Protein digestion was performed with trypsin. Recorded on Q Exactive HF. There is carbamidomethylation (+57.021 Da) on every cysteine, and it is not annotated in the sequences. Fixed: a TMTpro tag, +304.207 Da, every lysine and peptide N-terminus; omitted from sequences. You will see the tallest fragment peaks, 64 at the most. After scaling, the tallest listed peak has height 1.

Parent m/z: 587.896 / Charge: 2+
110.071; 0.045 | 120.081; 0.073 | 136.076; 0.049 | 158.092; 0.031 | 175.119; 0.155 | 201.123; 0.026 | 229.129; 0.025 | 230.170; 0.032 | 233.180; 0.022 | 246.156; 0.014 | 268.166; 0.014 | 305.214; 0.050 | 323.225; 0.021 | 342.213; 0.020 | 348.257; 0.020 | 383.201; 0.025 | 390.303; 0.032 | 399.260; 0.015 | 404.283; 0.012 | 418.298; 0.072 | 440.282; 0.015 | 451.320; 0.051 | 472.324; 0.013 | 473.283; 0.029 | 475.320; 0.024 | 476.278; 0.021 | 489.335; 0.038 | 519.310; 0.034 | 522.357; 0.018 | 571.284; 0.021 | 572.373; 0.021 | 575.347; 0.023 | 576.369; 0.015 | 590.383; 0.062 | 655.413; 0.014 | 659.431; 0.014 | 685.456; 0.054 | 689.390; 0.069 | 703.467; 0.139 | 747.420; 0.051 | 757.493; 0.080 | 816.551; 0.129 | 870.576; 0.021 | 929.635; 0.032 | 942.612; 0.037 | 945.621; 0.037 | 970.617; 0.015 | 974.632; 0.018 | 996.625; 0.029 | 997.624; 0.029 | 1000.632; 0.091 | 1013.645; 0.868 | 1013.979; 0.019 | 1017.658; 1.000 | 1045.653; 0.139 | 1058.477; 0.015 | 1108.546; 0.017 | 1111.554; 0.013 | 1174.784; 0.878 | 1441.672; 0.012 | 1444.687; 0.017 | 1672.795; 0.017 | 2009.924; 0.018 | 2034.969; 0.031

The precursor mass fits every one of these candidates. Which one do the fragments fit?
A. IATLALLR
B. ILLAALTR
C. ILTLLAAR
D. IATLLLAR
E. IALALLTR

IATLLLAR, listed as D. b and y ion matches: 7 for A, 3 for B, 5 for C, 10 for D and 4 for E.

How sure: very high
Interpreted peaks: parent (1174.784) | y1 (175.119) | b4 (703.467) | b5 (816.551) | y7 (757.493) | b1 (418.298) | b3 (590.383) | b4-H2O (685.456) | cleaved tag (305.214) | b2 (489.335) | b6 (929.635) | a1 (390.303) | y1-NH3 (158.092) | y2-NH3 (229.129) | b3-H2O (572.373) | y3-NH3 (342.213) | y2 (246.156) | y4 (472.324)